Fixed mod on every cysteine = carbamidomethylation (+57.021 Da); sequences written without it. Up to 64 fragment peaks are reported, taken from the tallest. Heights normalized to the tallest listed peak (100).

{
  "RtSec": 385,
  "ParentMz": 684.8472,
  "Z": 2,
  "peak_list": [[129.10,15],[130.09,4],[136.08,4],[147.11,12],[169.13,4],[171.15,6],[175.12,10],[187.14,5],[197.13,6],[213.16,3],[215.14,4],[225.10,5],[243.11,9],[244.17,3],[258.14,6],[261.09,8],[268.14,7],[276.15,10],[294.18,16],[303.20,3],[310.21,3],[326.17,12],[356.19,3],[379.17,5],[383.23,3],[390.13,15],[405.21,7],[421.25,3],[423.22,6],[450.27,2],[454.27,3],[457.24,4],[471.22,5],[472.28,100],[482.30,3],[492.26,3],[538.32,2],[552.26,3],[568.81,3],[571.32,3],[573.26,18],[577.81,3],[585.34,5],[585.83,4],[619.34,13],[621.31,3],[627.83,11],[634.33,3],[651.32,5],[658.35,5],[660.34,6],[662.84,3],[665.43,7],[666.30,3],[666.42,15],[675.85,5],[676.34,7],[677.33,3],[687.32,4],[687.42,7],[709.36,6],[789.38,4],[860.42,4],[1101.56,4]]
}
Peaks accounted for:
175.12,y1 +R
660.34,y6
789.38,y7 +E
860.42,y8 +A
1101.56,y10 +QL
268.14,b2 +[-17.0265]-QR
709.36,b6
379.17,b3-NH3
492.26,b4-NH3
675.85,p-H2O²⁺
676.34,p-NH3²⁺
Ranked matches:
1. [-17.0265]-QRQLAEGTAQQR 90%
Mods: cyclisation to pyroglutamate on the N-terminus; Molecular formula: C55H93N21O20; Precursor error: -7.8 ppm; Intensity explained: 13%; From protein: Plectin (PLEC, Q15149); Organism: Homo sapiens; Order not shown by the fragments: Q1-R2, Q3-L4, G7-Q11

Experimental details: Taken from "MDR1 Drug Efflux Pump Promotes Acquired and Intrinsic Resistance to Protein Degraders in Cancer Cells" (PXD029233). The sample analysed here came from Homo sapiens. Cells lysed in HEPES/4% SDS; LysC and trypsin digestion; C18 and PGC cleanup; label-free nanoLC on a 50 cm C18 column with a 305 min gradient; Q Exactive or Q Exactive Plus, top-15 data-dependent acquisition. The sample: strain: SUM159; material: cancer cells; resistance: MZ1-resistant; extract: total proteome. The proteins had been digested by trypsin. Fragmentation was done with HCD.